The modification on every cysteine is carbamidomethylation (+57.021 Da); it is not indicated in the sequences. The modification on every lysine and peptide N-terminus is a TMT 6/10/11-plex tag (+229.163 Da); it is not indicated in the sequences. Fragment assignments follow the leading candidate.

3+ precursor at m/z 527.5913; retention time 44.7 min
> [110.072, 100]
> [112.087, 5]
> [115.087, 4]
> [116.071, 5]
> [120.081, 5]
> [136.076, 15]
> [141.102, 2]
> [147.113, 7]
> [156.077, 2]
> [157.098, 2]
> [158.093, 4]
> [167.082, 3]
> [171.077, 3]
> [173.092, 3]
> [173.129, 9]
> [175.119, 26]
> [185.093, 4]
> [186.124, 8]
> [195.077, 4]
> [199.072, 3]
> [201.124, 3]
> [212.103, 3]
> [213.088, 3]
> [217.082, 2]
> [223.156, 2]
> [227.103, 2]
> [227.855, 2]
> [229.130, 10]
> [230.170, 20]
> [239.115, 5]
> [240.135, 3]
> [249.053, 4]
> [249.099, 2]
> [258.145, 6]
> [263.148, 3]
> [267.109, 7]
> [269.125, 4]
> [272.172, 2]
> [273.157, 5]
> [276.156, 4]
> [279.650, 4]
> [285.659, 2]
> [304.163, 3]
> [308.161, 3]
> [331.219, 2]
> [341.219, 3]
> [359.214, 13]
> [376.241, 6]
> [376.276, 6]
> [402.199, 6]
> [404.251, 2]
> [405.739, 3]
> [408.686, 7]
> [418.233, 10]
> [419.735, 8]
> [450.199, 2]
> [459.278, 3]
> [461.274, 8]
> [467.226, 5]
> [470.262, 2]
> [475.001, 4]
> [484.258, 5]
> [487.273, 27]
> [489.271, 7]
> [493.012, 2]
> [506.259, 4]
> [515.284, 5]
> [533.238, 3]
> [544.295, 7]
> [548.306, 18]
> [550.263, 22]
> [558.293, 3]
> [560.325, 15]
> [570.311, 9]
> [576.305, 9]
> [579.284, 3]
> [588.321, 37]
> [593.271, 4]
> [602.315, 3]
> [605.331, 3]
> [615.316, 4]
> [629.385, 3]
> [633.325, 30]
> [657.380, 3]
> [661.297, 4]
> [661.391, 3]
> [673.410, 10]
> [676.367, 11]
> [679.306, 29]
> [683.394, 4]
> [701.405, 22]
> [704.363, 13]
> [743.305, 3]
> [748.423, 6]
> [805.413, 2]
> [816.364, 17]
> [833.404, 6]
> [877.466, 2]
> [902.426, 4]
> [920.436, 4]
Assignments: 175.12 y1 +R | 304.16 y2 +E | 467.23 y3 +Y | 743.31 y5 +EM[Oxidation] | 359.21 b1 +E | 487.27 b2 +Q | 588.32 b3 +T | 701.41 b4 +L | 419.74 b5(2+) +H | 484.26 b6(2+) +E | 158.09 y1-NH3 | 450.20 y3-NH3 | 550.26 y4-CH4SO | 679.31 y5-CH4SO | 816.36 y6-CH4SO | 570.31 b3-H2O | 683.39 b4-H2O | 331.22 a1 | 459.28 a2 | 560.33 a3 | 673.41 a4 | 506.26 p-CH4SO(3+) | 110.07 Imm-H | 112.09 Imm-R-NH3 | 136.08 Imm-Y | 230.17 intact tag
Matches:
  EQTLHEM[Oxidation]YER | very strong
Elemental formula: C64[13C]4H106N17[15N]O23S | Calculated mass: 1579.7503 Da | Taxon: Drosophila melanogaster | Specificity: one end was not made by the enzyme | Order not fixed by the main ion series: none

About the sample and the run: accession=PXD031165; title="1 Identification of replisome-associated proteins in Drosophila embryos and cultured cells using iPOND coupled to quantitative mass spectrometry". Derived from Drosophila melanogaster. Sample details: extract: iPOND streptavidin pull-down of EdU-labelled nascent chromatin; multiplexed conditions: EdU pulse and thymidine chase replicates. Proteolytic enzyme: trypsin. Fragmentation was done with HCD.